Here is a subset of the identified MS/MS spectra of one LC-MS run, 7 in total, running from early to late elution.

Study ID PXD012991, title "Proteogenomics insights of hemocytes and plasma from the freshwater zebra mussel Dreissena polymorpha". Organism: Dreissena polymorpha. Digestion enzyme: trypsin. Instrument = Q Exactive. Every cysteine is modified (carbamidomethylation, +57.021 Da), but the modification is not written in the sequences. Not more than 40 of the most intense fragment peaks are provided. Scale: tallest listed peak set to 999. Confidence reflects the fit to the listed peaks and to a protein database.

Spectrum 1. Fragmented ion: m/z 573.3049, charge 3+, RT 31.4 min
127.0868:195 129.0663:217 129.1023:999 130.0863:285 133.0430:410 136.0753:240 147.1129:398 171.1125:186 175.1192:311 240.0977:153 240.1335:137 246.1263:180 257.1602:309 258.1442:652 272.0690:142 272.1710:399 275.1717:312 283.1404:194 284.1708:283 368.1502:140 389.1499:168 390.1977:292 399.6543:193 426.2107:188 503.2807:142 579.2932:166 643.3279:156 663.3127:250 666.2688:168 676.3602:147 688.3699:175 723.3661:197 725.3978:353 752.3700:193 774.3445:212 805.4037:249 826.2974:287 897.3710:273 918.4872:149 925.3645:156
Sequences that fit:
#1 TPGRDPQQLGGLDVHK: 90%
Modified residues: none | Calculated monoisotopic mass: 1716.8907 Da | Matched intensity: 28% | Taxon: Dreissena polymorpha | Stretches of unproven order: T1-Q7, Q8-L9, G10-V14
Assignments:
127.0868 195 none
129.0663 217 none
129.1023 999 y1-H2O
130.0863 285 y1-NH3
133.0430 410 none
136.0753 240 none
147.1129 398 y1
171.1125 186 a2
175.1192 311 none
240.0977 153 none
240.1335 137 none
246.1263 180 none
257.1602 309 none
258.1442 652 none
272.0690 142 none
272.1710 399 none
275.1717 312 none
283.1404 194 none
284.1708 283 y2
368.1502 140 none
389.1499 168 none
390.1977 292 none
399.6543 193 none
426.2107 188 none
503.2807 142 none
579.2932 166 none
643.3279 156 none
663.3127 250 none
666.2688 168 none
676.3602 147 none
688.3699 175 none
723.3661 197 y13-NH3²⁺
725.3978 353 y7
752.3700 193 b7
774.3445 212 none
805.4037 249 none
826.2974 287 none
897.3710 273 none
918.4872 149 none
925.3645 156 none

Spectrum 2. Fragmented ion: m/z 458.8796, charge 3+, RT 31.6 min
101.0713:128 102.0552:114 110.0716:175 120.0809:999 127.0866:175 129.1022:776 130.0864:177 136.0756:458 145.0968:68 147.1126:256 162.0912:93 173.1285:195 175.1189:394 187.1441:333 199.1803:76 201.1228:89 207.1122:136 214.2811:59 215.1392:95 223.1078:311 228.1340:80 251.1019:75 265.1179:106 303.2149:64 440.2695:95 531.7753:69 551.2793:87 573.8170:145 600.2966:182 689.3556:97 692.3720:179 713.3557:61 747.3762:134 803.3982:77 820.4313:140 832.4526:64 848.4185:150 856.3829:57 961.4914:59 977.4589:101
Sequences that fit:
#1 FSYETFCHKR: 99%
Modified residues: only the fixed ones | Calculated monoisotopic mass: 1373.6187 Da | Matched intensity: 48% | Taxon: Dreissena polymorpha | Stretches of unproven order: F1-Y3
Assignments:
101.0713 128 none
102.0552 114 immonium E
110.0716 175 immonium H
120.0809 999 immonium F
127.0866 175 none
129.1022 776 none
130.0864 177 none
136.0756 458 immonium Y
145.0968 68 none
147.1126 256 none
162.0912 93 none
173.1285 195 none
175.1189 394 y1
187.1441 333 none
199.1803 76 none
201.1228 89 none
207.1122 136 a2
214.2811 59 none
215.1392 95 none
223.1078 311 internal-SY-CO
228.1340 80 none
251.1019 75 internal-SY
265.1179 106 none
303.2149 64 y2
440.2695 95 y3
531.7753 69 none
551.2793 87 none
573.8170 145 none
600.2966 182 y4
689.3556 97 none
692.3720 179 none
713.3557 61 none
747.3762 134 y5
803.3982 77 none
820.4313 140 none
832.4526 64 none
848.4185 150 y6
856.3829 57 none
961.4914 59 none
977.4589 101 y7

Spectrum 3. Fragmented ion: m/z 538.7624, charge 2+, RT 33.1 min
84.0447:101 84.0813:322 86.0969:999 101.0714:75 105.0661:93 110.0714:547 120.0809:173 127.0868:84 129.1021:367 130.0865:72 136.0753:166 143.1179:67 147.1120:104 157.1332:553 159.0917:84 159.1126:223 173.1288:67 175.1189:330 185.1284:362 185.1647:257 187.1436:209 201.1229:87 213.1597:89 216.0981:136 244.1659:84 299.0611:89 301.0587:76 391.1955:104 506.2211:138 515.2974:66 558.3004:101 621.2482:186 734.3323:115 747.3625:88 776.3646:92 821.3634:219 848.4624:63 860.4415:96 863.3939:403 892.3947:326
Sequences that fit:
#1 ALASIDDSER: 99%
Modified residues: none | Calculated monoisotopic mass: 1075.5146 Da | Matched intensity: 46% | Stretches of unproven order: A1-L2, S8-E9
Assignments:
84.0447 101 immonium E-H2O
84.0813 322 none
86.0969 999 immonium L/I
101.0714 75 none
105.0661 93 none
110.0714 547 none
120.0809 173 none
127.0868 84 none
129.1021 367 none
130.0865 72 none
136.0753 166 none
143.1179 67 none
147.1120 104 none
157.1332 553 a2
159.0917 84 none
159.1126 223 none
173.1288 67 internal-SI-CO
175.1189 330 y1
185.1284 362 b2
185.1647 257 none
187.1436 209 none
201.1229 87 internal-SI
213.1597 89 none
216.0981 136 none
244.1659 84 none
299.0611 89 none
301.0587 76 none
391.1955 104 y3
506.2211 138 y4
515.2974 66 none
558.3004 101 none
621.2482 186 y5
734.3323 115 y6
747.3625 88 none
776.3646 92 none
821.3634 219 y7
848.4624 63 none
860.4415 96 none
863.3939 403 none
892.3947 326 y8

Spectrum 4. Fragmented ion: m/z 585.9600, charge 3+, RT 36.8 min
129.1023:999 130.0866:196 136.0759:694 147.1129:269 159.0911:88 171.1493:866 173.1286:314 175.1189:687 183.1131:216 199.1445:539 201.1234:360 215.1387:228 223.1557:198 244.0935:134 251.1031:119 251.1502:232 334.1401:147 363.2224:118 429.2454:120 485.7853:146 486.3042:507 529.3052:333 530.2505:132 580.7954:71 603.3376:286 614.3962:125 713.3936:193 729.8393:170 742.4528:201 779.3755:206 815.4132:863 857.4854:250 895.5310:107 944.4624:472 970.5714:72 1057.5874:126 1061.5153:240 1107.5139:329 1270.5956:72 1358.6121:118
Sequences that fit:
#1 VVVTSYYEPDKYHR: 99%
Modified residues: none | Calculated monoisotopic mass: 1754.8628 Da | Matched intensity: 54% | Taxon: Dreissena polymorpha | Stretches of unproven order: T4-S5, P9-D10, K11-H13
Assignments:
129.1023 999 none
130.0866 196 none
136.0759 694 immonium Y
147.1129 269 none
159.0911 88 none
171.1493 866 a2
173.1286 314 internal-VT-CO
175.1189 687 y1
183.1131 216 internal-VT-H2O
199.1445 539 b2
201.1234 360 internal-VT
215.1387 228 none
223.1557 198 none
244.0935 134 none
251.1031 119 internal-SY
251.1502 232 none
334.1401 147 none
363.2224 118 none
429.2454 120 none
485.7853 146 none
486.3042 507 none
529.3052 333 none
530.2505 132 none
580.7954 71 none
603.3376 286 y4
614.3962 125 none
713.3936 193 none
729.8393 170 y11²⁺
742.4528 201 none
779.3755 206 y12²⁺
815.4132 863 y6
857.4854 250 none
895.5310 107 none
944.4624 472 y7
970.5714 72 none
1057.5874 126 none
1061.5153 240 none
1107.5139 329 y8
1270.5956 72 y9
1358.6121 118 none

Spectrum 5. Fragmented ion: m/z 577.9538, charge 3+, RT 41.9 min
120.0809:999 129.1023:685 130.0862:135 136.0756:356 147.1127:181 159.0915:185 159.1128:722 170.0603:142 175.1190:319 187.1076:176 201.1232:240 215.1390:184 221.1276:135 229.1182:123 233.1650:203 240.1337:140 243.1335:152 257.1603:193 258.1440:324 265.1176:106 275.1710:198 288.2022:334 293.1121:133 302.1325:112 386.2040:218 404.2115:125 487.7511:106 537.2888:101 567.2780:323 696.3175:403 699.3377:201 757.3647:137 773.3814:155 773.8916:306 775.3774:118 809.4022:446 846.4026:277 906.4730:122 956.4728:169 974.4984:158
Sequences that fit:
#1 SVDLEDVKFHQCVR: 98%
Modified residues: only the fixed ones | Calculated monoisotopic mass: 1730.8410 Da | Matched intensity: 36% | Taxon: Dreissena polymorpha | Stretches of unproven order: S1-V2, L4-D6, H10-V13
Assignments:
120.0809 999 immonium F
129.1023 685 none
130.0862 135 none
136.0756 356 none
147.1127 181 none
159.0915 185 none
159.1128 722 a2
170.0603 142 none
175.1190 319 y1
187.1076 176 b2
201.1232 240 none
215.1390 184 none
221.1276 135 none
229.1182 123 none
233.1650 203 none
240.1337 140 none
243.1335 152 none
257.1603 193 y2-NH3
258.1440 324 none
265.1176 106 none
275.1710 198 none
288.2022 334 none
293.1121 133 none
302.1325 112 b3
386.2040 218 none
404.2115 125 none
487.7511 106 y7²⁺
537.2888 101 y8²⁺
567.2780 323 none
696.3175 403 none
699.3377 201 y5
757.3647 137 none
773.3814 155 y12²⁺
773.8916 306 none
775.3774 118 none
809.4022 446 none
846.4026 277 y6
906.4730 122 none
956.4728 169 none
974.4984 158 y7
Likely also present: M(+15.99)KVNGQTFLEYEQK, charge 3, m/z 577.62; its peaks: y1 147.1127, y2 275.1710, y3 404.2115, y4 567.2780, y5 696.3175, b7 775.3774, y6 809.4022, y7 956.4728

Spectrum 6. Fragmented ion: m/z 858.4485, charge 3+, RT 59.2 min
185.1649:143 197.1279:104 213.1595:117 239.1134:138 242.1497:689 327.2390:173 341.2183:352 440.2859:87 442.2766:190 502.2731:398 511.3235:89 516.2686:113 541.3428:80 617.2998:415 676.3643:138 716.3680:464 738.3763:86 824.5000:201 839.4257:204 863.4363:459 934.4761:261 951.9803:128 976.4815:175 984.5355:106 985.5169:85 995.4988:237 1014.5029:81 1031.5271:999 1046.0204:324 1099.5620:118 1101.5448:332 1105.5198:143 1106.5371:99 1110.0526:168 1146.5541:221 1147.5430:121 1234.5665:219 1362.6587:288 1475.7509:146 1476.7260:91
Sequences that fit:
#1 IGAIQTSGEQLLKEEHYASETIR: 99%
Modified residues: none | Calculated monoisotopic mass: 2572.3133 Da | Matched intensity: 36% | Taxon: Dreissena polymorpha | Stretches of unproven order: I1-A3, G8-L11, A18-R23
Assignments:
185.1649 143 none
197.1279 104 none
213.1595 117 none
239.1134 138 none
242.1497 689 b3
327.2390 173 none
341.2183 352 none
440.2859 87 none
442.2766 190 none
502.2731 398 none
511.3235 89 none
516.2686 113 none
541.3428 80 none
617.2998 415 none
676.3643 138 y6
716.3680 464 none
738.3763 86 y12²⁺
824.5000 201 none
839.4257 204 y7
863.4363 459 none
934.4761 261 none
951.9803 128 y16²⁺
976.4815 175 y8
984.5355 106 none
985.5169 85 none
995.4988 237 y17²⁺
1014.5029 81 none
1031.5271 999 none
1046.0204 324 y18²⁺
1099.5620 118 none
1101.5448 332 y19-NH3²⁺
1105.5198 143 y9
1106.5371 99 none
1110.0526 168 y19²⁺
1146.5541 221 none
1147.5430 121 none
1234.5665 219 y10
1362.6587 288 y11
1475.7509 146 y12
1476.7260 91 none
Likely also present: VLQVAQQEAENSEDPAFVDNVNR, charge 3, m/z 858.08; its peaks: b2 213.1595, b3 341.2183, b4 440.2859, y4 502.2731, b5 511.3235, y5 617.2998, y6 716.3680, y7 863.4363, y8 934.4761, y9 1031.5271, y10 1146.5541

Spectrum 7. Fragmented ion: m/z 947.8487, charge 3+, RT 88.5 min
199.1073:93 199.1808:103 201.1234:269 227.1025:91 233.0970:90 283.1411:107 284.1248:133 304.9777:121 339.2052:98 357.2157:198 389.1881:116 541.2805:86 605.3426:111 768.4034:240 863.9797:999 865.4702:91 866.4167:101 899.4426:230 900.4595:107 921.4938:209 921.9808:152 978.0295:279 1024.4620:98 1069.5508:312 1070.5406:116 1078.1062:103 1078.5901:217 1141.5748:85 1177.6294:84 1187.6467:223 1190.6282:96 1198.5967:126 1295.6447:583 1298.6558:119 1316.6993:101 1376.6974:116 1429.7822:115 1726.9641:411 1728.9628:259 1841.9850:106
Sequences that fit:
#1 VGVTMAQTVIDPSLLEACVRDVLNIK: 90%
Modified residues: only the fixed ones | Calculated monoisotopic mass: 2840.5140 Da | Matched intensity: 48% | Stretches of unproven order: V1-T4, A6-Q7, T8-V9, P12-L14, A17-K26
Assignments:
199.1073 93 none
199.1808 103 none
201.1234 269 internal-VT
227.1025 91 none
233.0970 90 internal-TM
283.1411 107 none
284.1248 133 none
304.9777 121 none
339.2052 98 b4-H2O
357.2157 198 b4
389.1881 116 internal-GVTM
541.2805 86 b6-H2O
605.3426 111 none
768.4034 240 none
863.9797 999 y15²⁺
865.4702 91 none
866.4167 101 none
899.4426 230 none
900.4595 107 none
921.4938 209 y16²⁺
921.9808 152 none
978.0295 279 y17²⁺
1024.4620 98 none
1069.5508 312 none
1070.5406 116 none
1078.1062 103 y19²⁺
1078.5901 217 none
1141.5748 85 none
1177.6294 84 y21²⁺
1187.6467 223 y10
1190.6282 96 none
1198.5967 126 none
1295.6447 583 none
1298.6558 119 none
1316.6993 101 y11
1376.6974 116 none
1429.7822 115 y12
1726.9641 411 y15
1728.9628 259 none
1841.9850 106 y16
Likely also present: WVSMAVFSDGSYDVPEGLMYSFPVR, charge 3, m/z 947.11; its peaks: y5 605.3426, y6 768.4034, y7 899.4426, y9 1069.5508, y10 1198.5967, y11 1295.6447